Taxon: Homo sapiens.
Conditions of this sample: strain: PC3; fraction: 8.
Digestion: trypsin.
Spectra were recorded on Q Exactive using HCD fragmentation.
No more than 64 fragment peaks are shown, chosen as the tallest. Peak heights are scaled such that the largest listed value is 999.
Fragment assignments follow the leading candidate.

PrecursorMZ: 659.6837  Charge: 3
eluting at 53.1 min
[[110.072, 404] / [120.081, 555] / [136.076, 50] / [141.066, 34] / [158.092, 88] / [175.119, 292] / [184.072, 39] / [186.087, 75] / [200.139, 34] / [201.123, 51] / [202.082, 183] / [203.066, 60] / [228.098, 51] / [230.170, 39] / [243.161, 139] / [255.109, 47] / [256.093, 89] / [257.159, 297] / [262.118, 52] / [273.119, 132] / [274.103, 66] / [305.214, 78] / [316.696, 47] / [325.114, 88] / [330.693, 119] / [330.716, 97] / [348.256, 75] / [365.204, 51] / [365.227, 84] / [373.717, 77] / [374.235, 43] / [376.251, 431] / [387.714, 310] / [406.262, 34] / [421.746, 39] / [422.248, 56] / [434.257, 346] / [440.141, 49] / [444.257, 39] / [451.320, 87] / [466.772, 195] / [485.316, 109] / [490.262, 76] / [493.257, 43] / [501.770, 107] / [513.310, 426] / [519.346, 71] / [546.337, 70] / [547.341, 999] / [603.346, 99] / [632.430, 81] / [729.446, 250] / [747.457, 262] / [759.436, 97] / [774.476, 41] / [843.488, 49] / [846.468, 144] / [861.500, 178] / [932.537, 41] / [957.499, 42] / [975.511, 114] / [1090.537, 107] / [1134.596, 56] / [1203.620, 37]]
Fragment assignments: y1 +R 175.12, y4 +SLD 490.26, y5 +L 603.35, y7 +GV 759.44, y8 +S 846.47, y9 +E 975.51, y10 +D 1090.54, y11 +L 1203.62, b1 +(tmtpro)-A 376.25, b2 +H 513.31, b2^2 257.16, b3^2 +F 330.69, b4^2 +N 387.71, b5^2 +L 444.26, b6^2 +D 501.77, y1-NH3 158.09, y2-NH3 273.12, y9-H2O 957.50, b6-NH3^2 493.26, a1 348.26, a2 485.32, internal LS 201.12, internal ESG-H2O 256.09, internal FN 262.12, internal ESG 274.10, imm(H) 110.07, imm(F) 120.08, intact tag 305.21
ID: (tmtpro)-AHFNLDESGVLSLDR (0.99)
PTMs: a TMTpro tag on the N-terminus
Elemental formula: C80[13C]7H138N22[15N]2O28
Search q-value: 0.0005
Protein's organism: Homo sapiens
Residues the ladder does not order: G9-V10, S12-D14